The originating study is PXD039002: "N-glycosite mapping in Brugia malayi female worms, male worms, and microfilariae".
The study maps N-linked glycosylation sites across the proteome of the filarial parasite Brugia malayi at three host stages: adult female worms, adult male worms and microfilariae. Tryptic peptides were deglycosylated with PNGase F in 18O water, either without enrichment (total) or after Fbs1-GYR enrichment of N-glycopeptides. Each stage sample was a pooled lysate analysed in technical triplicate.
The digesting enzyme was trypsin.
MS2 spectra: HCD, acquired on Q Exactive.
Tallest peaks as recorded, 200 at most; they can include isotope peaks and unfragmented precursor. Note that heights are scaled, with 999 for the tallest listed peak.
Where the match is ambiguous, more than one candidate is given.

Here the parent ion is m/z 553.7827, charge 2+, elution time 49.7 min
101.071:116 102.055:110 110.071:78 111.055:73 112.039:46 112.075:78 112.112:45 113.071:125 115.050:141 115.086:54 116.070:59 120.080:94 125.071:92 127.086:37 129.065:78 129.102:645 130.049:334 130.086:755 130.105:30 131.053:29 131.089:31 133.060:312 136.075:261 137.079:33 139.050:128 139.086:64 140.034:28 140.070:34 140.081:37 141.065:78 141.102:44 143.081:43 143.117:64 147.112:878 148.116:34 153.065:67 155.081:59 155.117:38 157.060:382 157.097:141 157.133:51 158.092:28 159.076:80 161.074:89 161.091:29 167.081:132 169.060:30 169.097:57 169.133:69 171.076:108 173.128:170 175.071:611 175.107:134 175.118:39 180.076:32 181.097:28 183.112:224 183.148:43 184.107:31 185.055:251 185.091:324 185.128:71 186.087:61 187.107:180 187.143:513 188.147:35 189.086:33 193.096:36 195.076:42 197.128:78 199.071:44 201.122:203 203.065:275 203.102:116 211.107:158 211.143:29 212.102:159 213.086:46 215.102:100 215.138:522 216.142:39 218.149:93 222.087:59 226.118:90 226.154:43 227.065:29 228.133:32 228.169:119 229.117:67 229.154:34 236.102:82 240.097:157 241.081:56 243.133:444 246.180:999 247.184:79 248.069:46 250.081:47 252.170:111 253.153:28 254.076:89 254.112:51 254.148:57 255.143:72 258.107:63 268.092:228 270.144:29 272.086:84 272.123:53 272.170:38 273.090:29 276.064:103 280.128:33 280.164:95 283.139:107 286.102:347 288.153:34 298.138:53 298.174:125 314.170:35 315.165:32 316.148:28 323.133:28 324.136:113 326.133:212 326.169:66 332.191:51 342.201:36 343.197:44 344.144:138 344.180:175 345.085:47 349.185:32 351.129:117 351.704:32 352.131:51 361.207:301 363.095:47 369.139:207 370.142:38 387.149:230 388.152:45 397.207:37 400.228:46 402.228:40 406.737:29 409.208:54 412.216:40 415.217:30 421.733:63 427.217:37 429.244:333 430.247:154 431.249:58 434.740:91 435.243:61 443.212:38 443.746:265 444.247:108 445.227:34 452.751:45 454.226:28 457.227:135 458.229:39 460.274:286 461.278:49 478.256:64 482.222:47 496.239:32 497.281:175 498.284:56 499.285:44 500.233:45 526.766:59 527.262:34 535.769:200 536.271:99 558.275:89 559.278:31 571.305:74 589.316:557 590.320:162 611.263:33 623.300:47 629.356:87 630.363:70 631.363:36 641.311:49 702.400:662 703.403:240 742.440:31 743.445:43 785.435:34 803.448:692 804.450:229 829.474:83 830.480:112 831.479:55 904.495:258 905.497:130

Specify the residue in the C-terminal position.
The residue is lysine (K).

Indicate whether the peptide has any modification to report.
No, none to report.

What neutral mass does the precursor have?
M = (m/z − 1.00728) × 2 = 1105.551 Da.

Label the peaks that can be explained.
147.112,y(1)
246.180,y(2)
361.207,y(3)
460.274,y(4)
589.316,y(5)
702.400,y(6)
351.704,y(6)(2+)
803.448,y(7)
402.228,y(7)(2+)
904.495,y(8)
452.751,y(8)(2+)
203.065,b(2)
129.102,y(1)-H2O
130.086,y(1)-NH3
228.169,y(2)-H2O
229.154,y(2)-NH3
343.197,y(3)-H2O
344.180,y(3)-NH3
571.305,y(5)-H2O
785.435,y(7)-H2O
443.746,y(8)-H2O(2+)
185.055,b(2)-H2O
286.102,b(3)-H2O
387.149,b(4)-H2O
500.233,b(5)-H2O
175.071,a(2)
314.170,int. VDV
326.133,int. EVD-H2O
342.201,int. LEV
344.144,int. EVD
443.212,int. EVDV
445.227,int. TTLE
457.227,int. LEVD
102.055,imm E
130.105,y(1)-H2O+i
131.089,y(1)-NH3+i
148.116,y(1)+i
247.184,y(2)+i
388.152,b(4)-H2O+i
444.247,y(8)-H2O(2+)+i
458.229,int. LEVD+i
461.278,y(4)+i
590.320,y(5)+i
703.403,y(6)+i
804.450,y(7)+i
905.497,y(8)+i

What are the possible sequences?
1) DSTTLEVDVK, probability 0.99

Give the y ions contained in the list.
y1, y2, y3, y4, y5, y6, y7 and y8.

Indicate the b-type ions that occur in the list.
b2.

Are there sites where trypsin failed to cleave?
The peptide contains none.

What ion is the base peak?
The peak at m/z 246.180 is assigned to y(2), which represents the last 2 residues (VK), charge 1+.